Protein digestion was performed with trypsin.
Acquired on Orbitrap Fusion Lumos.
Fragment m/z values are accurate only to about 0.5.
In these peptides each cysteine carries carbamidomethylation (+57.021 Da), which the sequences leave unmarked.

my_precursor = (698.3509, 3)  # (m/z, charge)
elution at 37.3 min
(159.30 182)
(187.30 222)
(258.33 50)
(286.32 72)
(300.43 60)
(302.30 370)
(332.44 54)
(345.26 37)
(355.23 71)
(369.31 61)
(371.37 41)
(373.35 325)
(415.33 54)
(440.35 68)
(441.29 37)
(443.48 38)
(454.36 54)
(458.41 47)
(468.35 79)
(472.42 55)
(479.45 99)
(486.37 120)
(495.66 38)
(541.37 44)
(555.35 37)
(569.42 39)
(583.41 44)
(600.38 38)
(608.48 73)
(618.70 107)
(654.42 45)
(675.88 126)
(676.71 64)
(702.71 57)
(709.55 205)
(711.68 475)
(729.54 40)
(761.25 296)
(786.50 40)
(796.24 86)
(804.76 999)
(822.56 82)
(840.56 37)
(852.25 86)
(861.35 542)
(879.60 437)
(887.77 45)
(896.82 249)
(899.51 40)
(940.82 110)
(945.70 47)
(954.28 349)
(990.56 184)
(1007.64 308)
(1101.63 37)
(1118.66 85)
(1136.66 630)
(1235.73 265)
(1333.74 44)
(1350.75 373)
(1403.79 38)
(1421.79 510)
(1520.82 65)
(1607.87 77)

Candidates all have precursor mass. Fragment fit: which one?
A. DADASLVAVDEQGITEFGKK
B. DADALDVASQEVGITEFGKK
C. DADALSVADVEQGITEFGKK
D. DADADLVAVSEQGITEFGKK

C
Tally of matched b and y ions: 22 for A, 19 for B, 27 for C and 16 for D.

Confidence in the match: firm
Peak identities: 332.44 [y3 +GKK]; 479.45 [y4 +F]; 608.48 [y5 +E]; 709.55 [y6 +T]; 822.56 [y7 +I]; 879.60 [y8 +G]; 440.35 [y8^2+]; 1007.64 [y9 +Q]; 1136.66 [y10 +E]; 1235.73 [y11 +V]; 618.70 [y11^2+]; 1350.75 [y12 +D]; 675.88 [y12^2+]; 1421.79 [y13 +A]; 711.68 [y13^2+]; 1520.82 [y14 +V]; 761.25 [y14^2+]; 1607.87 [y15 +S]; 804.76 [y15^2+]; 861.35 [y16^2+ +L]; 896.82 [y17^2+ +A]; 954.28 [y18^2+ +D]; 187.30 [b2 +DA]; 302.30 [b3 +D]; 373.35 [b4 +A]; 486.37 [b5 +L]; 258.33 [y2-17]; 990.56 [y9-17]; 1118.66 [y10-18]; 1333.74 [y12-17]; 1403.79 [y13-18]; 852.25 [y16-18^2+]; 887.77 [y17-18^2+]; 468.35 [b5-18]; 555.35 [b6-18]; 840.56 [b9-18]; 159.30 [a2]; 345.26 [a4]; 458.41 [a5]